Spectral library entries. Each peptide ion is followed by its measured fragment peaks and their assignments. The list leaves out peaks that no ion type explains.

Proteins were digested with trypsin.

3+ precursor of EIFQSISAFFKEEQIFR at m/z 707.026
86.098 386 imm L/I
801.423 861 y13(2+)
821.414 1000 y6
856.931 397 y14-17(2+)
865.457 284 y14(2+)
938.998 428 y15(2+)
949.495 961 y7
1096.563 611 y8
1243.653 580 y9
1401.731 692 y11
Est. probability: 0.99